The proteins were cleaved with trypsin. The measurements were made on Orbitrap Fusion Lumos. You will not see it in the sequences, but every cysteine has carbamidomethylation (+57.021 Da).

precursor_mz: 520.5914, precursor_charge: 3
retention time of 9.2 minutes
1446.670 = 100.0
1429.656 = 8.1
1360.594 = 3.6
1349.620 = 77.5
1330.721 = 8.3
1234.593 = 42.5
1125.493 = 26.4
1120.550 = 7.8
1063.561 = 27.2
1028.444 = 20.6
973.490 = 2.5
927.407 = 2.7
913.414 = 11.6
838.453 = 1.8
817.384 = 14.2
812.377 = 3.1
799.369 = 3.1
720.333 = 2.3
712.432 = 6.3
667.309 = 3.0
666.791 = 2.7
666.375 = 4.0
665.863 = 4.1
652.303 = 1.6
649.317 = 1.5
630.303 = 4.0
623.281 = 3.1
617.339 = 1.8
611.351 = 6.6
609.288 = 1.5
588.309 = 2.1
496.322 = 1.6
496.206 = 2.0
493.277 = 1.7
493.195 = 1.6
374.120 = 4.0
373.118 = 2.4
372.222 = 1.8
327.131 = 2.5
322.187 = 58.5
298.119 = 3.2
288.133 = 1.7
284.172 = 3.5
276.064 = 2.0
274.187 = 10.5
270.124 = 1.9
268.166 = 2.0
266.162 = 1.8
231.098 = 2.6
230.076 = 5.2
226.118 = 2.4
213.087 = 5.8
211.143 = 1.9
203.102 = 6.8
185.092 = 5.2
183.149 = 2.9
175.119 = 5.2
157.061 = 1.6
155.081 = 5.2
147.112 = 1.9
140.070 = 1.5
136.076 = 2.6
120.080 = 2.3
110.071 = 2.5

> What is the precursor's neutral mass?
With 1.00728 as the proton mass, (m/z − 1.00728) × 3 = 1558.752 Da.

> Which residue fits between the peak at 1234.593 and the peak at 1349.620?
The peaks are 115.027 apart, matching aspartate (D) with residue mass 115.027.

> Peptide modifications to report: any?
None to report.

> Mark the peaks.
175.119	y1
322.187	y2
623.281	y5
720.333	y6
817.384	y7
973.490	y8
1120.550	y9
1234.593	y10
1349.620	y11
1446.670	y12
211.143	b2
799.369	y7-H2O
609.288	y10-NH3++
1429.656	y12-NH3
183.149	a2
155.081	internal-PG
185.092	internal-PD-CO
213.087	internal-PD
230.076	internal-DN
327.131	internal-PDN
496.206	internal-PPGED
630.303	internal-PDNFR
120.080	imm F

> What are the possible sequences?
LPDNFRPPGEDFR
Certainty: very strong, 99%
Other contenders: none close

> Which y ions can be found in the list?
y1, y2, y5, y6, y7, y8, y9, y10, y11 and y12.

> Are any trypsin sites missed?
None present.

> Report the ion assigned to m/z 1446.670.
Ion: y12. m/z: 1446.670. Corresponds to the last 12 residues (PDNFRPPGEDFR), charge 1+.